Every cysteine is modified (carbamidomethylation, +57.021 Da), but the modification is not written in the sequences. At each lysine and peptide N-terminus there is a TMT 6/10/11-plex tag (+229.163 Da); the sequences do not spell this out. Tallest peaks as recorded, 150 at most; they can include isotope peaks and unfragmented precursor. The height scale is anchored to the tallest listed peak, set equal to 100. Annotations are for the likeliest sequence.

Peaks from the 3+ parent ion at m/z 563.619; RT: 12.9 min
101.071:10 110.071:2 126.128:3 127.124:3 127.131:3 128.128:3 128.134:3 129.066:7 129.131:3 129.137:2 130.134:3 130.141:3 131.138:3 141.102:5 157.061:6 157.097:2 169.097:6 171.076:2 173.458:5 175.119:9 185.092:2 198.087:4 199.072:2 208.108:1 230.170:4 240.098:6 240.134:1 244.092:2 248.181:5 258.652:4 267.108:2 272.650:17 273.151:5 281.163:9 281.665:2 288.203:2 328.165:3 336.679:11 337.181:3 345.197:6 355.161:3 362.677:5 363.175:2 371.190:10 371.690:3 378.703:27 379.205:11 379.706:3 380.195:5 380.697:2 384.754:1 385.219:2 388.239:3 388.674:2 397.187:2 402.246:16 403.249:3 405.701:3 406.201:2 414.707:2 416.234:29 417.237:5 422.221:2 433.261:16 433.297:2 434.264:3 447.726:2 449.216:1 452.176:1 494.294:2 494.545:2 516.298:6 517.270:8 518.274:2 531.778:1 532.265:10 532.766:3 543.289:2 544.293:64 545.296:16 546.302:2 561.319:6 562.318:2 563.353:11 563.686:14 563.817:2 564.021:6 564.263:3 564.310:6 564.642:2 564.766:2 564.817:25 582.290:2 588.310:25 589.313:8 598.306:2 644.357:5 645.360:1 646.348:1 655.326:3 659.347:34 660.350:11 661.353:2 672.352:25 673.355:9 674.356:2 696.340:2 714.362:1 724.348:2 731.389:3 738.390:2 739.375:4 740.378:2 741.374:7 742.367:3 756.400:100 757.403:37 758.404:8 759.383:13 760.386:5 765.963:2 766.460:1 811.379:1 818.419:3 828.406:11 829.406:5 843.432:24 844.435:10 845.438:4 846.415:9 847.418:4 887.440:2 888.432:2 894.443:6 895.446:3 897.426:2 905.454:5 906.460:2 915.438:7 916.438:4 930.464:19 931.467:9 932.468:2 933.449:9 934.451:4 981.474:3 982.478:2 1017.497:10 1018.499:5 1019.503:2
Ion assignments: [(175.119, "y1"), (288.203, "y2"), (402.246, "y3"), (517.270, "y4"), (588.310, "y5"), (659.347, "y6"), (756.400, "y7"), (378.703, "y7 2+"), (843.432, "y8"), (422.221, "y8 2+"), (930.464, "y9"), (1017.497, "y10"), (345.197, "b1"), (416.234, "b2"), (544.293, "b3"), (672.352, "b4"), (759.383, "b5"), (846.415, "b6"), (933.449, "b7"), (385.219, "y3-NH3"), (738.390, "y7-H2O"), (739.375, "y7-NH3"), (655.326, "b4-NH3"), (741.374, "b5-H2O"), (828.406, "b6-H2O"), (915.438, "b7-H2O"), (388.239, "a2"), (516.298, "a3"), (644.357, "a4"), (731.389, "a5"), (818.419, "a6"), (905.454, "a7"), (141.102, "PA-CO internal"), (157.097, "SP-CO internal"), (169.097, "PA internal"), (185.092, "SP internal"), (240.134, "PAA internal"), (355.161, "PAAD internal"), (582.290, "PAADNL internal"), (101.071, "immonium Q"), (230.170, "tag ion"), (126.128, "reporter ion"), (127.124, "reporter ion"), (127.131, "reporter ion"), (128.128, "reporter ion"), (128.134, "reporter ion"), (129.131, "reporter ion"), (129.137, "reporter ion"), (130.134, "reporter ion"), (130.141, "reporter ion"), (131.138, "reporter ion"), (379.205, "y7 2+ iso1"), (379.706, "y7 2+ iso2"), (403.249, "y3 iso1"), (417.237, "b2 iso1"), (518.274, "y4 iso1"), (545.296, "b3 iso1"), (546.302, "b3 iso2"), (589.313, "y5 iso1"), (645.360, "a4 iso1"), (660.350, "y6 iso1"), (661.353, "y6 iso2"), (673.355, "b4 iso1"), (674.356, "b4 iso2"), (740.378, "y7-NH3 iso1"), (757.403, "y7 iso1"), (758.404, "y7 iso2"), (760.386, "b5 iso1"), (829.406, "b6-H2O iso1"), (844.435, "y8 iso1"), (845.438, "y8 iso2"), (847.418, "b6 iso1"), (906.460, "a7 iso1"), (916.438, "b7-H2O iso1"), (931.467, "y9 iso1"), (932.468, "y9 iso2"), (934.451, "b7 iso1"), (1018.499, "y10 iso1"), (1019.503, "y10 iso2")]
Candidate sequences: {"DAQQSSSPAADNLR": 0.99}
PTMs: only the fixed ones; Chemical formula: C65[13C]4H114N21[15N]O27; Calculated monoisotopic mass: 1687.8328 Da; Matched intensity: 71%; Cleavages seen: 13 of 13; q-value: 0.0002; Protein match: Ubiquitin conjugation factor E4 A (UBE4A, Q14139); Protein positions: 545-558; Taxon: Homo sapiens; Observed mass: 1687.835 Da

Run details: Sampled organism(s): Homo sapiens. The sample: material: sperm from semen; clinical group: normal. Protease: trypsin. Spectra from Orbitrap Fusion, fragmentation method HCD.